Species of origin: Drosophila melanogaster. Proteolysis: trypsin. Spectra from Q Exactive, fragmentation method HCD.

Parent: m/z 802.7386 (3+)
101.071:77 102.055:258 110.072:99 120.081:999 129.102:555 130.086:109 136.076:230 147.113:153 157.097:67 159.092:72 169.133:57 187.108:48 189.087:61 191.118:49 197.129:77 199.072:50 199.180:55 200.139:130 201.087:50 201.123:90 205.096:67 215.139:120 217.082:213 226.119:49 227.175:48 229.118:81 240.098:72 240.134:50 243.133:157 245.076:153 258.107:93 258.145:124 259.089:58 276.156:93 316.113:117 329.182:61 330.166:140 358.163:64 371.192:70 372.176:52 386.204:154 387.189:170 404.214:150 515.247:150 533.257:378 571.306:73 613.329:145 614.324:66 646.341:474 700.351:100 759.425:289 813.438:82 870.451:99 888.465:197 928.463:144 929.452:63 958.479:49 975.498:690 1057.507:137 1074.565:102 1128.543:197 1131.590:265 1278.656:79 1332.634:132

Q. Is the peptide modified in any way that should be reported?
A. No, there is none to report.

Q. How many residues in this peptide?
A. A total of 21 residues.

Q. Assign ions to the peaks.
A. 120.081: immonium F, 975.498: y8, 129.102: y1-18, 646.341: y5, 533.257: y4, 759.425: y6, 1131.590: y10, 102.055: immonium E, 217.082: SE internal, 888.465: y7, 1128.543: b10, 387.189: y3-17, 243.133: EL internal, 386.204: y3-18, 147.113: y1, 245.076: DE internal, 404.214: y3, 515.247: y4-18, 928.463: b8, 330.166: SEI internal, 1057.507: b9, 1332.634: b12, 200.139: b2, 258.145: y2-18, 215.139: EL-28 internal, 316.113: DEA internal, 130.086: y1-17, 1074.565: y9, 700.351: b6, 870.451: y7-18, 276.156: y2, 258.107: EQ internal, 201.123: LD-28 internal, 813.438: b7, 229.118: LD internal, 1278.656: y11, 101.071: immonium Q, 571.306: b5, 240.098: EQ-18 internal, 371.192: LEQ internal, 205.096: FG internal, 157.097: GV internal, 358.163: ELD internal, 189.087: SE-28 internal, 329.182: b3, 199.180: IL-28 internal, 372.176: ELE internal, 201.087: EA internal, 199.072: SE-18 internal, 958.479: y8-17, 227.175: IL internal, 187.108: VS internal

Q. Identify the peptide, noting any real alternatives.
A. AKELEELDEAFGVSEILEQEK
Posterior probability: 99%
Competing matches: none close